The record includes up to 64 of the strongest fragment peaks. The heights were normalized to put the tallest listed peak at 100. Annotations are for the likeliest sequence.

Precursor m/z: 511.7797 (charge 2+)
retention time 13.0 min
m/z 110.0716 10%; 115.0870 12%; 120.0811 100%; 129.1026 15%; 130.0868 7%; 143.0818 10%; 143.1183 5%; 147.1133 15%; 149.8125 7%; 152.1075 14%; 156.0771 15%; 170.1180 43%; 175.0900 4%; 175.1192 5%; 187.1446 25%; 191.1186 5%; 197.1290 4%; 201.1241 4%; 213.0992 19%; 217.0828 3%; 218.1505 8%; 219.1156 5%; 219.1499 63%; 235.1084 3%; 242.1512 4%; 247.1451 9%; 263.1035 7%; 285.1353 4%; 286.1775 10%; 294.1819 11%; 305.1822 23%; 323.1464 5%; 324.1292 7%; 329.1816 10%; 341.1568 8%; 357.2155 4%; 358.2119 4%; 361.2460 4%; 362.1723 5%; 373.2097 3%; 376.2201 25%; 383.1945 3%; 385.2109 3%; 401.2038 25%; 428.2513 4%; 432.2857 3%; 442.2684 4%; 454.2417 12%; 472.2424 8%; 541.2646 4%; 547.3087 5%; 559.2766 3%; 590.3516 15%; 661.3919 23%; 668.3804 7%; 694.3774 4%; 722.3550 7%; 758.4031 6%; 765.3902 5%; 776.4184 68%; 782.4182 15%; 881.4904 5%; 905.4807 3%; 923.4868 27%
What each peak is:
147.11 y(1) +K
218.15 y(2) +A
305.18 y(3) +S
376.22 y(4) +A
590.35 y(5) +K[hydroxyisobutyryl]
661.39 y(6) +A
776.42 y(7) +D
923.49 y(8) +F
247.15 b(2) +VF
362.17 b(3) +D
129.10 y(1)-H2O
130.09 y(1)-NH3
201.12 y(2)-NH3
358.21 y(4)-H2O
758.40 y(7)-H2O
905.48 y(8)-H2O
219.15 a(2)
235.11 FD-CO internal
263.10 FD internal
286.18 AK[hydroxyisobutyryl] internal
357.22 AK[hydroxyisobutyryl]A internal
373.21 K[hydroxyisobutyryl]AS internal
401.20 DAK[hydroxyisobutyryl] internal
472.24 DAK[hydroxyisobutyryl]A internal
120.08 F immonium
Candidate: VFDAK[hydroxyisobutyryl]ASAK (confidence 90%)
Chemical formula: C46H75N11O15 | Calculated mass: 1021.5444 Da | Precursor mass error: +0.4 ppm | Share of listed intensity explained: 60% | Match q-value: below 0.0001 | Measured neutral mass: 1021.545 Da | Order not shown by the fragments: none

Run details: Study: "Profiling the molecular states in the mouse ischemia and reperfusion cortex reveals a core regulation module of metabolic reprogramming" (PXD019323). Sample origin: Mus musculus. The digest was prepared with trypsin. Instrument and fragmentation method: Q Exactive Plus, HCD.